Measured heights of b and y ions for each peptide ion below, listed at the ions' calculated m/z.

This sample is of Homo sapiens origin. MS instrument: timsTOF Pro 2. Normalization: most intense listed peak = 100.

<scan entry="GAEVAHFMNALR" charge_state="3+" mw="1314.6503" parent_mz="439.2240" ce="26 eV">
<mz_values>422.195 444.729 473.283 480.248 529.782 565.273 594.303 604.324 629.822 712.341 751.392 888.451 959.488 1058.556</mz_values>
<intensity_values>33.81 38.84 26.98 36.69 32.01 24.46 49.29 71.92 40.28 32.01 100.00 48.19 27.34 11.15</intensity_values>
<assignment>"b8++" "y7++" "y4+" "y8++" "y9++" "b6+" "y10++" "y5+" "y11++" "b7+" "y6+" "y7+" "y8+" "y9+"</assignment>
</scan>

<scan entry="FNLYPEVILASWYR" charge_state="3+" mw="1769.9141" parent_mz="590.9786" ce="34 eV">
<mz_values>262.119 338.182 375.203 524.262 538.266 611.294 635.319 682.331 764.361 795.415 863.430 908.499 1007.567 1136.610</mz_values>
<intensity_values>38.31 23.38 45.46 28.91 40.92 97.07 25.98 100.00 41.89 80.86 23.38 27.59 18.84 30.52</intensity_values>
<assignment>"b2+" "y2+" "b3+" "y3+" "b4+" "y4+" "b5+" "y5+" "b6+" "y6+" "b7+" "y7+" "y8+" "y9+"</assignment>
</scan>

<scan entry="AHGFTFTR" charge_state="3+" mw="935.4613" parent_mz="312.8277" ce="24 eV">
<mz_values>209.103 266.125 276.167 413.193 423.235 433.219 514.241 728.373</mz_values>
<intensity_values>50.00 54.88 94.58 70.65 100.00 57.08 32.06 34.23</intensity_values>
<assignment>"b2+" "b3+" "y2+" "b4+" "y3+" "y7++" "b5+" "y6+"</assignment>
</scan>

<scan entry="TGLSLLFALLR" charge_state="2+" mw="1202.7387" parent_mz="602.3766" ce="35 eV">
<mz_values>272.160 359.193 401.287 472.324 585.361 619.393 732.477 845.561 916.550 932.593 1045.677 1102.698</mz_values>
<intensity_values>13.84 23.07 19.08 18.46 24.30 80.91 38.45 42.16 2.77 100.00 14.77 15.08</intensity_values>
<assignment>"b3+" "b4+" "y3+" "y4+" "b6+" "y5+" "y6+" "y7+" "b9+" "y8+" "y9+" "y10+"</assignment>
</scan>

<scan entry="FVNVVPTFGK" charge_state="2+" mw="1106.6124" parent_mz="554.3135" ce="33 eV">
<mz_values>247.144 351.203 361.187 452.250 460.255 549.303 559.324 648.372 747.440 757.424 861.483 960.551 961.514</mz_values>
<intensity_values>7.82 34.13 24.45 10.98 28.05 100.00 6.63 54.54 26.29 9.13 46.53 11.85 7.71</intensity_values>
<assignment>"b2+" "y3+" "b3+" "y4+" "b4+" "y5+" "b5+" "y6+" "y7+" "b7+" "y8+" "y9+" "b9+"</assignment>
</scan>

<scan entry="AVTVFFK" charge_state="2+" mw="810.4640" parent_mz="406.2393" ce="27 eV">
<mz_values>294.181 441.250 518.297 540.318 641.366 740.434</mz_values>
<intensity_values>41.89 39.11 15.64 56.45 100.00 24.02</intensity_values>
<assignment>"y2+" "y3+" "b5+" "y4+" "y5+" "y6+"</assignment>
</scan>

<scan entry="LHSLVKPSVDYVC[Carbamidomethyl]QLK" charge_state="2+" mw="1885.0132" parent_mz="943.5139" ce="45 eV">
<mz_values>251.150 338.182 451.266 548.286 550.335 678.430 810.418 1208.598 1336.693</mz_values>
<intensity_values>100.00 60.11 63.28 56.35 86.08 49.37 73.44 37.35 45.58</intensity_values>
<assignment>"b2+" "b3+" "b4+" "y4+" "b5+" "b6+" "y6+" "y10+" "y11+"</assignment>
</scan>